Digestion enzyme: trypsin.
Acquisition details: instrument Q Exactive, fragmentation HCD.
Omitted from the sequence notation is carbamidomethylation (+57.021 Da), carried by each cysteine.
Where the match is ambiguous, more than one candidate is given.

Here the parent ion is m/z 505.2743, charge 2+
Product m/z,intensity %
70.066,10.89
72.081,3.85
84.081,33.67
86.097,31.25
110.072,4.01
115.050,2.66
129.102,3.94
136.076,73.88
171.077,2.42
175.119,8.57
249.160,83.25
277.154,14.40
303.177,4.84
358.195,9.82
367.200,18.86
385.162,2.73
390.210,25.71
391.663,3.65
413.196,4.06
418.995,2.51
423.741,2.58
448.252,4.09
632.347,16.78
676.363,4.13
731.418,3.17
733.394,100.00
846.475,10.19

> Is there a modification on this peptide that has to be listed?
Reportable modification: yes; a diglycine remnant of ubiquitin on K4.

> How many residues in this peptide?
A total of 8 residues.

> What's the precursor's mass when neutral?
Taking the proton mass 1.00728 off the m/z and then multiplying by 2 gives 1008.534 Da.

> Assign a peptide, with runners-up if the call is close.
YITK(+114.04)SGAR (prob. 99%)

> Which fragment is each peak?
175.119 y1, 303.177 y3, 390.210 y4, 632.347 y5, 733.394 y6, 367.200 y6²⁺, 846.475 y7, 423.741 y7²⁺, 277.154 b2, 358.195 y6-H2O²⁺, 249.160 a2, 86.097 L/I immonium, 136.076 Y immonium